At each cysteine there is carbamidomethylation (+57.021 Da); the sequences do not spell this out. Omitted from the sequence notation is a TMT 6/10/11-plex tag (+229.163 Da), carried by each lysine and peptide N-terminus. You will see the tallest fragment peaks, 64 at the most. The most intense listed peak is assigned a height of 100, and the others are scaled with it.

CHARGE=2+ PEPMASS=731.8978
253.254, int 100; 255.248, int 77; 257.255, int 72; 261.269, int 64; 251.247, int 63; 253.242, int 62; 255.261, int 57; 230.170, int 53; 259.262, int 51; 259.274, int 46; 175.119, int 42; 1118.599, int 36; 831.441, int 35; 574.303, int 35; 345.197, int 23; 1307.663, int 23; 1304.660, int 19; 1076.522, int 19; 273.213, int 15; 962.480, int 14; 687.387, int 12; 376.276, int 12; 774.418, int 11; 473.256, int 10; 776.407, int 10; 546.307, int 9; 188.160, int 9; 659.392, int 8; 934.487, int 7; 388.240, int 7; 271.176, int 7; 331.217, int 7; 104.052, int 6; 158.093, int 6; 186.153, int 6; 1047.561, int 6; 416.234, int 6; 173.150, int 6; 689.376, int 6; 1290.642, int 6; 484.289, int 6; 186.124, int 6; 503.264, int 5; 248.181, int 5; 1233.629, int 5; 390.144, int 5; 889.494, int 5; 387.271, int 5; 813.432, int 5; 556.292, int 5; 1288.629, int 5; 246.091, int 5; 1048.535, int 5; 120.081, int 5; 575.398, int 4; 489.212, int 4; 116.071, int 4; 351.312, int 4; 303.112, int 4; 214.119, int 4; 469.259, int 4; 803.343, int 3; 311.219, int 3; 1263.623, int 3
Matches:
- DAGTISGMNVLR	99%
Elemental formula: C58[13C]4H108N17[15N]O20S
Theoretical neutral mass: 1461.7813 Da
Error: -0.1 ppm
Observed mass: 1461.781 Da
Order not fixed by the main ion series: V10-L11
Peak annotations: 104.052 (imm. M), 158.093 (y1-NH3), 175.119 (y1), 230.170 (cleaved tag), 271.176 (y2-NH3), 303.112 (internal GMN), 345.197 (b1), 387.271 (y3), 388.240 (a2), 390.144 (internal SGMN), 416.234 (b2), 473.256 (b3), 484.289 (y4-NH3), 546.307 (a4), 556.292 (b4-H2O), 574.303 (b4), 659.392 (a5), 687.387 (b5), 689.376 (y6), 774.418 (b6), 776.407 (y7), 813.432 (b7-H2O), 831.441 (b7), 889.494 (y8), 934.487 (a8), 962.480 (b8), 1047.561 (y10), 1048.535 (a9), 1076.522 (b9), 1118.599 (y11)

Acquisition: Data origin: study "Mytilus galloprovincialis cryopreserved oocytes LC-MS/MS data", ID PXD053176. The sample analysed here came from Mytilus galloprovincialis. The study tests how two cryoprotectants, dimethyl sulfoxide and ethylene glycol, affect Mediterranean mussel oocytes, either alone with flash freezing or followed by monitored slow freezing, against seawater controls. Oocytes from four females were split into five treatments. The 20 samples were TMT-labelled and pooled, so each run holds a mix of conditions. The protease used was trypsin. MS/MS acquired on LTQ Orbitrap Elite.